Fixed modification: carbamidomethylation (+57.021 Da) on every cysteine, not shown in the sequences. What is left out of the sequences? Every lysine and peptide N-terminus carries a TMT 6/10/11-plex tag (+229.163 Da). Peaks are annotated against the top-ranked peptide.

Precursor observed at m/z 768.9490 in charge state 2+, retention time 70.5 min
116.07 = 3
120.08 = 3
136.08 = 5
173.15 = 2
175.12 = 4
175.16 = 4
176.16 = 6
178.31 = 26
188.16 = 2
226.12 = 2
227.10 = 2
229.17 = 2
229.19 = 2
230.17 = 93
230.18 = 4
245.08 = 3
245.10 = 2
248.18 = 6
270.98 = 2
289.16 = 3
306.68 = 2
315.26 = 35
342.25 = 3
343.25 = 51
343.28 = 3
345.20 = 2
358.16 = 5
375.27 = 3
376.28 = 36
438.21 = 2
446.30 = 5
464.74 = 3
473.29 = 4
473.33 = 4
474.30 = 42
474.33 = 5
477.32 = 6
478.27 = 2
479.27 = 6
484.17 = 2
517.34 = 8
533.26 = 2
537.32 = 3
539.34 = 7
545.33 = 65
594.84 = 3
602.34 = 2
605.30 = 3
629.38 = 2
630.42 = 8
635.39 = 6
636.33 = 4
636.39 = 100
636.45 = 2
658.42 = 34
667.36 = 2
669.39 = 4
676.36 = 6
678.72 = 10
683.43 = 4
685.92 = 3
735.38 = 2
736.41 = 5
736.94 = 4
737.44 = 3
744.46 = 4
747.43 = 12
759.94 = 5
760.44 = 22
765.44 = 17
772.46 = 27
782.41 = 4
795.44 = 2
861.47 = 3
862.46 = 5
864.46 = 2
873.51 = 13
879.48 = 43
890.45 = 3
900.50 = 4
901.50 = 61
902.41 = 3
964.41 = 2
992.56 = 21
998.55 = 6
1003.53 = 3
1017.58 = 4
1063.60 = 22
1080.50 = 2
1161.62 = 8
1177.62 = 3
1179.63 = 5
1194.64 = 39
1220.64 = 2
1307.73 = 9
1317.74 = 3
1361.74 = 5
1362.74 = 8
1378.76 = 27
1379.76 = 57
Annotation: [(376.28, "y1"), (539.34, "y2"), (636.39, "y3"), (765.44, "y4"), (879.48, "y5"), (992.56, "y6"), (1063.60, "y7"), (1194.64, "y8"), (343.25, "b1"), (474.30, "b2"), (545.33, "b3"), (658.42, "b4"), (772.46, "b5"), (901.50, "b6"), (998.55, "b7"), (1161.62, "b8"), (747.43, "y4-18"), (861.47, "y5-18"), (862.46, "y5-17"), (1177.62, "y8-17"), (315.26, "a1"), (446.30, "a2"), (517.34, "a3"), (630.42, "a4"), (744.46, "a5"), (873.51, "a6"), (759.94, "parent-18^2"), (760.44, "parent-17^2"), (227.10, "int(EP)"), (136.08, "Y immonium"), (230.17, "whole tag")]
Call: IMAINEPYK, confident
Modified residues: only the fixed ones
Elemental formula: C65[13C]8H119N13[15N]2O18S
Monoisotopic mass: 1535.8787 Da
Error: +3.1 ppm
Share of listed intensity explained: 70%

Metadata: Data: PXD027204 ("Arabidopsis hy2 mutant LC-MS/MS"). Sampled organism(s): Arabidopsis thaliana. Recorded for this sample: strain: Col-4; material: seedlings; genotype: wild type; medium: half-strength Murashige and Skoog, 1% sucrose, agar; fraction: 5. The digesting enzyme was trypsin. For these measurements the instrument was Orbitrap Fusion Lumos and fragmentation was done by HCD.